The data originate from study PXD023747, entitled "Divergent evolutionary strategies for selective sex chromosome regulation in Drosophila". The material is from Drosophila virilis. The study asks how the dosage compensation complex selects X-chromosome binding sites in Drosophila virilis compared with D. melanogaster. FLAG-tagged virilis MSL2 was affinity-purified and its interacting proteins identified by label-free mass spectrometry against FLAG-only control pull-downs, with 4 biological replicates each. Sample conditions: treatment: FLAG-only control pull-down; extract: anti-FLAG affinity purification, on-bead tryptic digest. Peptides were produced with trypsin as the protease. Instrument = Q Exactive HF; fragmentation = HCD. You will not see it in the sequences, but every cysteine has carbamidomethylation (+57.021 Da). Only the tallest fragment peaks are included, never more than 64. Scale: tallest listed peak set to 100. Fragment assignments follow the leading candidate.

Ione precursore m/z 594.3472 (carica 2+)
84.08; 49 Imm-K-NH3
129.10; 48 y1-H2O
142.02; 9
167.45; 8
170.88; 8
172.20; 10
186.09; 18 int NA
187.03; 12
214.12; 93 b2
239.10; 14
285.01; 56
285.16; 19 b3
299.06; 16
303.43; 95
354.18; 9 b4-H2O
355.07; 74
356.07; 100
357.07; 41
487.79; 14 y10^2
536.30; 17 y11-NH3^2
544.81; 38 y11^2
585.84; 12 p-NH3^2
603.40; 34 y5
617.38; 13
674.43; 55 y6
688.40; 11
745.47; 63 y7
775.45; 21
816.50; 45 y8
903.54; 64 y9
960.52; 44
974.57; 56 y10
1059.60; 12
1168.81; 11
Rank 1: VNASAAAATKRK
Reliability: 99%
Other candidates: none
Formula: C49H90N18O16
Precursor error: +1.4 ppm
Backbone bonds with an ion: 7 of 11
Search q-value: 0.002